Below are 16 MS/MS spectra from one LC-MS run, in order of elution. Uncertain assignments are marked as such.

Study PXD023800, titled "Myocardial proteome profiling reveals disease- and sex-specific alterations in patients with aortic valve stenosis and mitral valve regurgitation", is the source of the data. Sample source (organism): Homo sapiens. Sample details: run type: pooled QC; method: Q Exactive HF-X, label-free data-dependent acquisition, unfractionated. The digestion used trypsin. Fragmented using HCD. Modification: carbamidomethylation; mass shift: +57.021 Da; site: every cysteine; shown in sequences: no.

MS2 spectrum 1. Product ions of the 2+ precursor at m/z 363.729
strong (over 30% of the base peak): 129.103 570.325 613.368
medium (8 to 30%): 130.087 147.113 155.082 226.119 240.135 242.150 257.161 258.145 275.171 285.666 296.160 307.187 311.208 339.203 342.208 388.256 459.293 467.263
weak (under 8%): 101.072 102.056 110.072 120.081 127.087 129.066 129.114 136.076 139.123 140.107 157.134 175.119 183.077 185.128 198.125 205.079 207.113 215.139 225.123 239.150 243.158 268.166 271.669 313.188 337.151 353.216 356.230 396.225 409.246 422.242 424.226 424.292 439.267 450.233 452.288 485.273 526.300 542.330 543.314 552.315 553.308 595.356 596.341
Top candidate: LAT(-18.01)ALQK
How sure: fairly high
Could also be: -
Mods: dehydration on T3
Molecular formula: C33H59N9O9
Theoretical neutral mass: 725.4436 Da
Order taken from the database: none
Fragment assignments:
147.113	y1
275.171	y2
388.256	y3
459.293	y4
542.330	y5
271.669	y5^2
613.368	y6
307.187	y6^2
185.128	b2
268.166	b3
339.203	b4
452.288	b5
129.103	y1-18
130.087	y1-17
257.161	y2-18
258.145	y2-17
595.356	y6-18
596.341	y6-17
157.134	a2
311.208	a4
424.292	a5
127.087	internal AT(-18.01)-28
155.082	internal AT(-18.01)
226.119	internal AT(-18.01)A
242.150	internal LQ
313.188	internal ALQ
396.225	internal T(-18.01)ALQ
101.072	Q immonium

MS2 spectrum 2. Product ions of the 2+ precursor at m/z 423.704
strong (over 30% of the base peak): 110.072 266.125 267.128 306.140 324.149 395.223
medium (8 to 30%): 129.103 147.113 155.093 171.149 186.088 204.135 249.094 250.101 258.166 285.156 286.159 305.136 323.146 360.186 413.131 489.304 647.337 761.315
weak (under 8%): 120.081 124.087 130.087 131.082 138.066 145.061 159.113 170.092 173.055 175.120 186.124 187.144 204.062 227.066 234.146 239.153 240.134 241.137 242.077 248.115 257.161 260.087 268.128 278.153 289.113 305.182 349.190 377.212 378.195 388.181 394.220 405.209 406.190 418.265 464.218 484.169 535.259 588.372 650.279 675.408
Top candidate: LT(-18.01)DADAMK
How sure: very low
Could also be: -
Fragment assignments:
147.113	y1
278.153	y2
349.190	y3
464.218	y4
535.259	y5
268.128	y5^2
650.279	y6
129.103	y1-18
130.087	y1-17

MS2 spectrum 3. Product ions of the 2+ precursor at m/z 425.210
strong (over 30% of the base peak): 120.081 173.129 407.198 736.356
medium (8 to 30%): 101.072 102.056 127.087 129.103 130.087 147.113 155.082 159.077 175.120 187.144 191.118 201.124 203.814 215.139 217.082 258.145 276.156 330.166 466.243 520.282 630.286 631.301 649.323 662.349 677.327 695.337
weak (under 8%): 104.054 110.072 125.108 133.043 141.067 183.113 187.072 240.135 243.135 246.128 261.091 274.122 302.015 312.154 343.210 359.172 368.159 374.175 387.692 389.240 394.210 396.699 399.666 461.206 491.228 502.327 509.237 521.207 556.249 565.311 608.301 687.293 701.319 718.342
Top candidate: GPSVDW(+3.99)GK
How sure: fairly high
Could also be: -
Mods: oxidation to kynurenine on W6
Molecular formula: C37H56N10O13
Theoretical neutral mass: 848.4028 Da
Protein match: UTP--glucose-1-phosphate uridylyltransferase (UGP2, Q16851)
Order taken from the database: W6-G7
Fragment assignments:
147.113	y1
394.210	y3
509.237	y4
608.301	y5
695.337	y6
396.699	y7^2
155.082	b2
129.103	y1-18
130.087	y1-17
491.228	y4-18
677.327	y6-18
387.692	y7-18^2
127.087	a2

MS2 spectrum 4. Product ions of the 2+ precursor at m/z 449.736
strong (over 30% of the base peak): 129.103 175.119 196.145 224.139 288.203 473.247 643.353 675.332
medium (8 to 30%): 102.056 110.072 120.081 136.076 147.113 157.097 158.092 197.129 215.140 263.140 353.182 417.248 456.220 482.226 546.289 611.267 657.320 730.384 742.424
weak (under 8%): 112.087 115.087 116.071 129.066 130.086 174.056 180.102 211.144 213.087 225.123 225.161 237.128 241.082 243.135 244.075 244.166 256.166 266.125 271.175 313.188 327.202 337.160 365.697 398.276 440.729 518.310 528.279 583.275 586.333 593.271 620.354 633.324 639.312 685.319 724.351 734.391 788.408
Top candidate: unassigned

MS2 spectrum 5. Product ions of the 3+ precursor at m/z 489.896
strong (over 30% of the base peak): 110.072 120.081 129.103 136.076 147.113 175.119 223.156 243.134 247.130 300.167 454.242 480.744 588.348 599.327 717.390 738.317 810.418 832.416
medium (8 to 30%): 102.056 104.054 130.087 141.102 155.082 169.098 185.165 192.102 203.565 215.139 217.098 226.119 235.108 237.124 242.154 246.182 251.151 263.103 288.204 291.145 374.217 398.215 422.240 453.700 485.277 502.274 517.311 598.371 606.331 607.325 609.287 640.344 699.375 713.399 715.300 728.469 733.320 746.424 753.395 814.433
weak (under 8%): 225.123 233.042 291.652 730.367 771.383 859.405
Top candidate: RAS(+79.97)TIEMPQQAR
How sure: low
Could also be: RAST(+79.97)IEMPQQAR, very low
Protein match: Phospholamban (PLN, P26678)
Fragment assignments for the leading candidate:
175.119	y1
374.217	y3
502.274	y4
599.327	y5
300.167	y5^2
730.367	y6
859.405	y7
738.317	b6
291.652	y5-17^2
398.215	b4-98
640.344	b6-98
771.383	b7-98
102.056	E immonium
104.054	M immonium

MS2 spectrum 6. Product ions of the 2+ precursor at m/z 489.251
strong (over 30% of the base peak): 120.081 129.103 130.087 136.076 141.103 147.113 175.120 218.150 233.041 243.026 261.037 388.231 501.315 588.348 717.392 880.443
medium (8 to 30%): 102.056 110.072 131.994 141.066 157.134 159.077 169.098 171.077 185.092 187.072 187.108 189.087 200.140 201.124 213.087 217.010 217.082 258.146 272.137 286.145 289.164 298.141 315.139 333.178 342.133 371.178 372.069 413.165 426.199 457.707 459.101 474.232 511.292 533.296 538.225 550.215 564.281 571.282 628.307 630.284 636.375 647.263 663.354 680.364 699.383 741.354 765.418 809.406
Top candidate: PDEAYAIAK
How sure: high
Could also be: -
Mods: none
Molecular formula: C44H68N10O15
Theoretical neutral mass: 976.4866 Da
Protein match: Succinate--CoA ligase [ADP-forming] subunit beta, mitochondrial (SUCLA2, Q9P2R7)
Order taken from the database: Y5-A6
Fragment assignments:
147.113	y1
218.150	y2
636.375	y6
765.418	y7
880.443	y8
213.087	b2
342.133	b3
413.165	b4
647.263	b6
129.103	y1-18
130.087	y1-17
200.140	y2-18
201.124	y2-17
185.092	a2
102.056	E immonium
136.076	Y immonium
Probably co-isolated: PAEFTVDAK, 2+, precursor 489.25. Ions: b2 169.098, b3 298.141, y3 333.178, y5 533.296, y6 680.364, y7 809.406

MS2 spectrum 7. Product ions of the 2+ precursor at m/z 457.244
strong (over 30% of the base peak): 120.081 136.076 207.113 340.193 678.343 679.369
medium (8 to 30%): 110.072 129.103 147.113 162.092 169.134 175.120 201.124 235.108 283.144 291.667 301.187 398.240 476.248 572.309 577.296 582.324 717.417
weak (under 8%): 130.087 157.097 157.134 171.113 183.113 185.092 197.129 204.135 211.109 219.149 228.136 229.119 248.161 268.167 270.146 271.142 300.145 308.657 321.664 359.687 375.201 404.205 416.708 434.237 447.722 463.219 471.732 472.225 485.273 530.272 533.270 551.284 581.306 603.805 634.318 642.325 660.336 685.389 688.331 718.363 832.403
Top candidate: FSPPSPPGK
How sure: high
Could also be: -
Mods: none
Molecular formula: C43H64N10O12
Theoretical neutral mass: 912.4705 Da
Protein match: Titin (TTN, Q8WZ42)
Order taken from the database: F1-S2
Fragment assignments:
147.113	y1
204.135	y2
301.187	y3
398.240	y4
485.273	y5
582.324	y6
291.667	y6^2
340.193	y7^2
235.108	b2
129.103	y1-18
130.087	y1-17
207.113	a2
157.097	internal SP-28
185.092	internal SP
476.248	internal PPSPP
533.270	internal PPSPPG
120.081	F immonium

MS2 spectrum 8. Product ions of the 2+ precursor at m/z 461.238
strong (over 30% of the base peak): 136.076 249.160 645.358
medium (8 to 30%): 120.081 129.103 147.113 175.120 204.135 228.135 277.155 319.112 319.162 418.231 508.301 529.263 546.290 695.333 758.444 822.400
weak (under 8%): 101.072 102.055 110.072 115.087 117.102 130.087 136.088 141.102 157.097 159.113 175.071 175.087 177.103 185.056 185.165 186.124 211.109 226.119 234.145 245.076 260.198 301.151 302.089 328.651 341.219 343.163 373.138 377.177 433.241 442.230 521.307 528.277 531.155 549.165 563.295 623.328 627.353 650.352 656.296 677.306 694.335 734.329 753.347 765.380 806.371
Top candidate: VGDEAW(+3.99)IK
How sure: low
Could also be: -
Fragment assignments:
147.113	y1
260.198	y2
521.307	y4
650.352	y5
765.380	y6
822.400	y7
157.097	b2
130.087	y1-17
433.241	y3-17
129.103	a2
102.055	E immonium

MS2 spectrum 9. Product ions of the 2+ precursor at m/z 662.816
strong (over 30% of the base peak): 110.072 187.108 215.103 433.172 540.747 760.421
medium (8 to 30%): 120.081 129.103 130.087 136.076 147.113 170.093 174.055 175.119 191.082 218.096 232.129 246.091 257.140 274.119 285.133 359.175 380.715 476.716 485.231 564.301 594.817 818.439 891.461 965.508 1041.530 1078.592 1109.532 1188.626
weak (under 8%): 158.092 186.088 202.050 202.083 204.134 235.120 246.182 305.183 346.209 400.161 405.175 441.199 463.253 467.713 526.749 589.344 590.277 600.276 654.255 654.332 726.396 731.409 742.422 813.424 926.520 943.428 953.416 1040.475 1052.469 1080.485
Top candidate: NAVSNADLMDFK
How sure: low
Could also be: -
Fragment assignments:
147.113	y1
1040.475	y9
186.088	b2
129.103	y1-18
130.087	y1-17
158.092	a2
120.081	F immonium

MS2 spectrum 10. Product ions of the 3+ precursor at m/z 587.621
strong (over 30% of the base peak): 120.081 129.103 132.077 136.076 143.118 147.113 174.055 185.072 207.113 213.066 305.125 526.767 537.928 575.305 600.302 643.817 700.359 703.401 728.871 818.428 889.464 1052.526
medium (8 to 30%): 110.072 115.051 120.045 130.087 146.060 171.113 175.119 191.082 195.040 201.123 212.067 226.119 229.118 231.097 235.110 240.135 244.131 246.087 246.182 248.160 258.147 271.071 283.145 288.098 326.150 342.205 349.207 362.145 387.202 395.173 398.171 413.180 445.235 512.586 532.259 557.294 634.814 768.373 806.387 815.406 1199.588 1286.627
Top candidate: NW(+3.99)GLSFYADKPETTK
How sure: fairly high
Could also be: -
Mods: oxidation to kynurenine on W2
Molecular formula: C80H117N19O26
Theoretical neutral mass: 1759.8417 Da
Protein match: Alpha-1-acid glycoprotein 2 (ORM2, P19652)
Order taken from the database: N1-W2, P11-E12
Fragment assignments:
147.113	y1
248.160	y2
349.207	y3
575.305	y5
703.401	y6
818.428	y7
889.464	y8
445.235	y8^2
1052.526	y9
526.767	y9^2
1199.588	y10
600.302	y10^2
1286.627	y11
643.817	y11^2
700.359	y12^2
728.871	y13^2
305.125	b2
362.145	b3
129.103	y1-18
130.087	y1-17
557.294	y5-18
634.814	y11-18^2
288.098	b2-17
143.118	internal GL-28
171.113	internal GL
201.123	internal LS
207.113	internal SF-28
231.097	internal ET
235.110	internal SF
240.135	internal GLS-18
244.131	internal DK
258.147	internal GLS
398.171	internal SFY
120.081	F immonium
136.076	Y immonium

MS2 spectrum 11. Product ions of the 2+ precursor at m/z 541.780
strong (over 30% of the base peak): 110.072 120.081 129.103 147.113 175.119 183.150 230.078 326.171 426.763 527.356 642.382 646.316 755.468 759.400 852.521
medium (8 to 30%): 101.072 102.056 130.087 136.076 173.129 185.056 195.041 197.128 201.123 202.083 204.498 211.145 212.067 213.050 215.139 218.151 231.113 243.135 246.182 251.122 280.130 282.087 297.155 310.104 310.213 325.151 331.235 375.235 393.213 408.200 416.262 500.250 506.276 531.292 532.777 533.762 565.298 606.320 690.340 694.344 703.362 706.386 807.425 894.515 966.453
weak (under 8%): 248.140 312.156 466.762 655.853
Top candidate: QFLEVW(+3.99)EK
How sure: low
Could also be: -
Fragment assignments:
147.113	y1
565.298	y4
694.344	y5
807.425	y6
129.103	y1-18
130.087	y1-17
500.250	b4-18
101.072	a1
248.140	a2
532.777	prec-18^2
102.056	E immonium
120.081	F immonium

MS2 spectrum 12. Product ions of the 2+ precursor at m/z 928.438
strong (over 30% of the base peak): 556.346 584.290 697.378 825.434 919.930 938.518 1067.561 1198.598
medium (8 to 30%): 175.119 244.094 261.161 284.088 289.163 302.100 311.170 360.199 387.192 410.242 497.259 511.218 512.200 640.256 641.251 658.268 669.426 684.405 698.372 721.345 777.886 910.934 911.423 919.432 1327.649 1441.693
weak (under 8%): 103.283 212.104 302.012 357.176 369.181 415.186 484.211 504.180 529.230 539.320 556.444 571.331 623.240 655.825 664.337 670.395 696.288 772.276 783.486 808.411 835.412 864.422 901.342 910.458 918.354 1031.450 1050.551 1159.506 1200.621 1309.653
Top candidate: EGDLNEMEIQLSHANR
How sure: high
Could also be: -
Mods: none
Molecular formula: C75H122N24O29S
Theoretical neutral mass: 1854.8530 Da
Order taken from the database: E1-G2
Fragment assignments:
175.119	y1
289.163	y2
360.199	y3
497.259	y4
584.290	y5
697.378	y6
825.434	y7
938.518	y8
1067.561	y9
1198.598	y10
1327.649	y11
664.337	y11^2
1441.693	y12
721.345	y12^2
777.886	y13^2
835.412	y14^2
302.100	b3
415.186	b4
529.230	b5
658.268	b6
918.354	b8
1031.450	b9
1159.506	b10
808.411	y7-17
1050.551	y9-17
1309.653	y11-18
284.088	b3-18
511.218	b5-18
512.200	b5-17
640.256	b6-18
641.251	b6-17
772.276	b7-17
901.342	b8-17
919.432	prec-18^2
919.930	prec-17^2
244.094	internal NE
357.176	internal LNE
504.180	internal NEME

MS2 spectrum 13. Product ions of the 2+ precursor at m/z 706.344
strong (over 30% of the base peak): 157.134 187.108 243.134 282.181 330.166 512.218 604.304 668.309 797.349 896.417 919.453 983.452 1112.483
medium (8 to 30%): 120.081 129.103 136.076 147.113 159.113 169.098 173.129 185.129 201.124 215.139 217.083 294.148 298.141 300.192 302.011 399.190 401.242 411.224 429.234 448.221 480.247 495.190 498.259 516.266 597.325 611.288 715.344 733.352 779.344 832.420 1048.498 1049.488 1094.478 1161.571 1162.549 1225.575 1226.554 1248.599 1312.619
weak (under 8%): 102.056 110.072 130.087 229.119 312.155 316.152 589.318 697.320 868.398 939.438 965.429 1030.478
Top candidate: VSLESVEGVW(+31.99)M(+15.99)K
How sure: fairly high
Could also be: -
Mods: dioxidation on W10 and oxidation on M11
Molecular formula: C61H98N14O22S
Theoretical neutral mass: 1410.6701 Da
Protein match: Titin (TTN, Q8WZ42)
Order taken from the database: none
Fragment assignments:
147.113	y1
294.148	y2
512.218	y3
611.288	y4
668.309	y5
797.349	y6
896.417	y7
983.452	y8
1112.483	y9
1225.575	y10
1312.619	y11
187.108	b2
300.192	b3
429.234	b4
516.266	b5
129.103	y1-18
130.087	y1-17
448.221	y3-64
495.190	y3-17
733.352	y6-64
779.344	y6-18
832.420	y7-64
919.453	y8-64
1048.498	y9-64
1094.478	y9-18
169.098	b2-18
282.181	b3-18
411.224	b4-18
498.259	b5-18
597.325	b6-18
159.113	a2
401.242	a4
173.129	internal SL-28
201.124	internal SL
215.139	internal LE-28
217.083	internal ES
229.119	internal VE
243.134	internal LE
298.141	internal ESV-18
312.155	internal SLE-18
316.152	internal ESV
330.166	internal SLE
102.056	E immonium

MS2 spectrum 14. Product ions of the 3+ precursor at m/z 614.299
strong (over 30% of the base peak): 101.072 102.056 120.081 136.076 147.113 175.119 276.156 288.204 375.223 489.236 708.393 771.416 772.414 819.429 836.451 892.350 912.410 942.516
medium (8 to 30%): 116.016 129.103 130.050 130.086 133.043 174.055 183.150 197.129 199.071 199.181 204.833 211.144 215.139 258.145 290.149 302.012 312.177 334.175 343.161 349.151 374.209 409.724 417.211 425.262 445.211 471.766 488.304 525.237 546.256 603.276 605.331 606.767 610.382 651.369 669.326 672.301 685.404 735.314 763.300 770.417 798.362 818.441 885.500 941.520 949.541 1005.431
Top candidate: PIYDGGCEIQGYIVEK
How sure: high
Could also be: -
Mods: only the fixed ones
Molecular formula: C82H125N19O27S
Theoretical neutral mass: 1839.8713 Da
Protein match: Titin (TTN, Q8WZ42)
Order taken from the database: P1-I2
Fragment assignments:
147.113	y1
276.156	y2
375.223	y3
488.304	y4
651.369	y5
708.393	y6
836.451	y7
949.541	y8
211.144	b2
374.209	b3
489.236	b4
546.256	b5
603.276	b6
763.300	b7
892.350	b8
1005.431	b9
129.103	y1-18
130.086	y1-17
258.145	y2-18
818.441	y7-18
819.429	y7-17
409.724	y7-18^2
183.150	a2
735.314	a7
334.175	internal GYI
349.151	internal QGY
101.072	Q immonium
102.056	E immonium
133.043	C(cam) immonium
136.076	Y immonium

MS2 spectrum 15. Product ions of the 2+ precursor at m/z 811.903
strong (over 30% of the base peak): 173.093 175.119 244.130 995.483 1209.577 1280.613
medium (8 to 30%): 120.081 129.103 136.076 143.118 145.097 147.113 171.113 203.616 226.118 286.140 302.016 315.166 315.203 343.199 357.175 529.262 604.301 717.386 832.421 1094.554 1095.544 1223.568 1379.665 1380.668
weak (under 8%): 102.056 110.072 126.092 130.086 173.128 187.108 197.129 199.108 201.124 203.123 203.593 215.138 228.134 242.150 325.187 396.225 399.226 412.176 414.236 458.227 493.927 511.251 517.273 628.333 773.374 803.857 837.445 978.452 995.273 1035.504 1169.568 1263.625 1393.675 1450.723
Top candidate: TAAVADVYDISNIDR
How sure: high
Could also be: -
Mods: none
Molecular formula: C69H111N19O26
Theoretical neutral mass: 1621.7948 Da
Protein match: Creatine kinase S-type, mitochondrial (CKMT2, P17540)
Order taken from the database: T1-A2, N12-D14
Fragment assignments:
175.119	y1
517.273	y4
604.301	y5
717.386	y6
832.421	y7
995.483	y8
1094.554	y9
1209.577	y10
1280.613	y11
1450.723	y13
173.093	b2
244.130	b3
343.199	b4
414.236	b5
529.262	b6
628.333	b7
978.452	y8-17
226.118	b3-18
325.187	b4-18
396.225	b5-18
511.251	b6-18
145.097	a2
315.203	a4
143.118	internal AV-28
171.113	internal AV
173.128	internal IS-28
201.124	internal IS
228.134	internal NI
242.150	internal AAV
286.140	internal VAD
315.166	internal ISN
357.175	internal AVAD
136.076	Y immonium

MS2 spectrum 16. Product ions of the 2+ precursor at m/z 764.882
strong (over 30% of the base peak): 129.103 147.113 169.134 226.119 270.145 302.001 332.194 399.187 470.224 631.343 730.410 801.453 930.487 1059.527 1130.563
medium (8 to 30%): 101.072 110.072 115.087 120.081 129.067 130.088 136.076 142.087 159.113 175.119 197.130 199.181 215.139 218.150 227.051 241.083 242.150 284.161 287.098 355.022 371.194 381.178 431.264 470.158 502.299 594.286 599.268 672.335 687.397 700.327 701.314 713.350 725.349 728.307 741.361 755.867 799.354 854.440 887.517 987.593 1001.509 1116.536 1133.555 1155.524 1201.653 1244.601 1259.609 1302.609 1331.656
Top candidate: (+27.99)-LQEAEEAVEAVNAK
How sure: fairly high
Could also be: -
Mods: formylation on the N-terminus
Molecular formula: C64H105N17O26
Theoretical neutral mass: 1527.7417 Da
Protein match: Myosin-7 (MYH7, P12883)
Order taken from the database: none
Fragment assignments:
147.113	y1
218.150	y2
332.194	y3
431.264	y4
502.299	y5
631.343	y6
730.410	y7
801.453	y8
930.487	y9
1059.527	y10
1130.563	y11
1259.609	y12
142.087	b1
270.145	b2
399.187	b3
470.224	b4
599.268	b5
728.307	b6
799.354	b7
129.103	y1-18
130.088	y1-17
381.178	b3-18
242.150	a2
371.194	a3
755.867	prec-18^2
101.072	Q immonium